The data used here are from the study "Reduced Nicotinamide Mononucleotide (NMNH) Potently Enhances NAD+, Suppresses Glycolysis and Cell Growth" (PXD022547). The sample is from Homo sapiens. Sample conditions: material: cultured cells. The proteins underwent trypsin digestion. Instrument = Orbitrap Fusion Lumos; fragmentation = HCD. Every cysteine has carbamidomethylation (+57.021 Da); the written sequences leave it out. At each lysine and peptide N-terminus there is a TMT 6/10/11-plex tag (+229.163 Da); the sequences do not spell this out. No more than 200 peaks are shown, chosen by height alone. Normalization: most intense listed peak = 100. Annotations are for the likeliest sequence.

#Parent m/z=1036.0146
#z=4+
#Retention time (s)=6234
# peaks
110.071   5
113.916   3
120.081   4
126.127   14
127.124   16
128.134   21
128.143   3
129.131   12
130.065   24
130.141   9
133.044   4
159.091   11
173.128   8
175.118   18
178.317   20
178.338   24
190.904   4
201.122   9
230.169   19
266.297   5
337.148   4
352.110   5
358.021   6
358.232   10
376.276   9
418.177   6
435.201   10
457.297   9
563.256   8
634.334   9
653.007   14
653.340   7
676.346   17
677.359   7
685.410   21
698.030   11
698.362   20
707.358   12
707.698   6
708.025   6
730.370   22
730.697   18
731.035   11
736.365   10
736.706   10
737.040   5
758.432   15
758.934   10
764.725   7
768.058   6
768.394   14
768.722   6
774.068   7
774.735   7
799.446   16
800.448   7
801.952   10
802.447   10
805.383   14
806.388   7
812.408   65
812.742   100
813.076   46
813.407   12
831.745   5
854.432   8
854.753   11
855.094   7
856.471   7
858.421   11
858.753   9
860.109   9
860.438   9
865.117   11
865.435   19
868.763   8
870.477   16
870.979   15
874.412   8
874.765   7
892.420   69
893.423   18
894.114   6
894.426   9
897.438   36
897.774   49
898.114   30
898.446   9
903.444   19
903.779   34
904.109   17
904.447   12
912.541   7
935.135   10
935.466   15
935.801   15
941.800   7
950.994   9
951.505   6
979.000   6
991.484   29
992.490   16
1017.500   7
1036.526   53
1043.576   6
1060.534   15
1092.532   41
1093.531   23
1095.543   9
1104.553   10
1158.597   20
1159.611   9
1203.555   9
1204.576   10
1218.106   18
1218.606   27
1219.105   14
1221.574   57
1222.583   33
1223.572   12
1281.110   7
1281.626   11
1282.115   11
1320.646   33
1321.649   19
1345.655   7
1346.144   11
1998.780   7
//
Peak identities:
  110.07 imm(H)
  126.13 reporter ion
  127.12 reporter ion
  128.13 reporter ion
  129.13 reporter ion
  130.14 reporter ion
  133.04 imm(C(cam))
  159.09 imm(W)
  173.13 internal SL-CO
  175.12 y1
  201.12 internal SL
  230.17 whole tag
  358.23 b1
  418.18 y3-NH3
  435.20 y3
  457.30 b2
  563.26 y4
  653.01 b13+++
  653.34 b13+++ iso1
  676.35 y5
  685.41 b4
  707.36 b14+++
  707.70 b14+++ iso1
  736.37 b15+++
  736.71 b15+++ iso1
  737.04 b15+++ iso2
  758.43 b9++
  758.93 b9++ iso1
  774.07 b16+++
  799.45 b5
  800.45 b5 iso1
  801.95 b10++
  802.45 b10++ iso1
  805.38 y6
  806.39 y6 iso1
  812.41 b17+++
  812.74 b17+++ iso1
  813.08 b17+++ iso2
  813.41 b17+++ iso3
  870.48 b11++
  870.98 b11++ iso1
  874.41 y7-H2O
  892.42 y7
  893.42 y7 iso1
  894.43 y7 iso2
  903.44 b19+++
  903.78 b19+++ iso1
  904.11 b19+++ iso2
  904.45 b19+++ iso3
  912.54 b6
  979.00 b13++
  991.48 y8
  992.49 y8 iso1
  1043.58 b7
  1060.53 b14++
  1092.53 y9
  1093.53 y9 iso1
  1095.54 b15-NH3++
  1158.60 b8
  1203.56 y10-H2O
  1218.11 b17++
  1218.61 b17++ iso1
  1219.11 b17++ iso2
  1221.57 y10
  1222.58 y10 iso1
  1320.65 y11
  1321.65 y11 iso1
  1345.66 b19-H2O++
Best candidate: QVLDNLMDKSHCGYSLDWSLVETVSELQMER (99%)
Modifications: only the fixed ones; Elemental formula: C173[13C]8H288N44[15N]2O58S3; Precursor mass error: -1.9 ppm; Cleavages seen: 26 of 30; Protein match: Ras-associated and pleckstrin homology domains-containing protein 1 (RAPH1, Q70E73); Location: 295-325; Taxon: Homo sapiens; Neutral mass: 4140.029 Da; Residues the ladder does not order: L3-D4, C12-G13, W18-S19, M29-E30